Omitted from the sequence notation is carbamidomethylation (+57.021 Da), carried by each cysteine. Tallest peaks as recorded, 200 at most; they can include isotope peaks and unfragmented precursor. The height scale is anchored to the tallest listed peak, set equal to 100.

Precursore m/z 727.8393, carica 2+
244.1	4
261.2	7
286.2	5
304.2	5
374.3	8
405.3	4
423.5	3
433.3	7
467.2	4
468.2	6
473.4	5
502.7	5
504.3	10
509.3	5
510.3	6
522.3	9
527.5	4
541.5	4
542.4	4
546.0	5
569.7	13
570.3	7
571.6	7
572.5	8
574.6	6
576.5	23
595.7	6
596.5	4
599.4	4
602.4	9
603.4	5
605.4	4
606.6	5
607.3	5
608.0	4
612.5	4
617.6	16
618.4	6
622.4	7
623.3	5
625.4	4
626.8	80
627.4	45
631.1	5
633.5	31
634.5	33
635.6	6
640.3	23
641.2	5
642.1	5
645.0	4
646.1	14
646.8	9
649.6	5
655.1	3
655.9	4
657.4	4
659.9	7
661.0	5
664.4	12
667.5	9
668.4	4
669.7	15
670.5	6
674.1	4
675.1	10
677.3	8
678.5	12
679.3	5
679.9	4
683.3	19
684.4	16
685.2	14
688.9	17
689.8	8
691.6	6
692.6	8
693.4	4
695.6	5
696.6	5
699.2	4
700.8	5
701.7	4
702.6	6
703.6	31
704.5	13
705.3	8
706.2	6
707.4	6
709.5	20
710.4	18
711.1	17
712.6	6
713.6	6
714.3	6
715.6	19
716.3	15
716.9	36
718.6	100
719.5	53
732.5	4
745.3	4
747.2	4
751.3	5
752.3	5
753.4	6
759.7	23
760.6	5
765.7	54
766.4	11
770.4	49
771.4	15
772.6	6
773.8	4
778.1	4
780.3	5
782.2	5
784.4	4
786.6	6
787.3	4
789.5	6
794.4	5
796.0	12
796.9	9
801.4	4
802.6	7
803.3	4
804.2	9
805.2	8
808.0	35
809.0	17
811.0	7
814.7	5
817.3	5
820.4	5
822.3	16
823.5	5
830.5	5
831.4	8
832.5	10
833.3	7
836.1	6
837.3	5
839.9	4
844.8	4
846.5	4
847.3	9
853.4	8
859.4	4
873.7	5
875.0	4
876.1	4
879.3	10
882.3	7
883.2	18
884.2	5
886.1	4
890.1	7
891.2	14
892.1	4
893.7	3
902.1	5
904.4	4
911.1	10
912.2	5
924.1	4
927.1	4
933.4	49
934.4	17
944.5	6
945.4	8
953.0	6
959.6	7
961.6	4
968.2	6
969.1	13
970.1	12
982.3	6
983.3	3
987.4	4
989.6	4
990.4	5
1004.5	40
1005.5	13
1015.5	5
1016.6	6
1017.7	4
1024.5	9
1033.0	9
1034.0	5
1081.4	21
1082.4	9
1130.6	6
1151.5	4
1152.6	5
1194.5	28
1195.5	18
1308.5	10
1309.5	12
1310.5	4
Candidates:
* SDTFAYHCVLNK	99%
Molecular formula: C64H95N17O20S | Calculated monoisotopic mass: 1453.6660 Da | Precursor error: -1.3 ppm | Explained intensity: 29% | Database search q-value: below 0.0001 | Protein match: Uncharacterized protein (CGI_10025090, K1RXE8) | Residues: 44-55 | Protein's organism: Magallana gigas | Precursor neutral mass: 1453.664 Da | Residues the ladder does not order: S1-D2
Fragment ions: 244.1 is y2-17, 261.2 is y2, 374.3 is y3, 504.3 is b5-18, 522.3 is b5, 576.5 is y9^2, 626.8 is y10^2, 633.5 is y5, 718.6 is precursor-18^2, 770.4 is y6, 771.4 is y6 isotope, 804.2 is b7-18, 822.3 is b7, 823.5 is b7 isotope, 933.4 is y7, 934.4 is y7 isotope, 982.3 is b8, 983.3 is b8 isotope, 987.4 is y8-17, 1004.5 is y8, 1005.5 is y8 isotope, 1081.4 is b9, 1082.4 is b9 isotope, 1151.5 is y9, 1194.5 is b10, 1195.5 is b10 isotope, 1308.5 is b11

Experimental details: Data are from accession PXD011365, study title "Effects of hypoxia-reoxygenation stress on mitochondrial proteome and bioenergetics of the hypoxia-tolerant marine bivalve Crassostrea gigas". The material is from Magallana gigas. Conditions of this sample: material: gill mitochondria; extract: phosphoprotein-enriched mitochondrial proteins. The proteins were cleaved with trypsin. Low-resolution MS/MS; allow 0.5 m/z on fragment masses.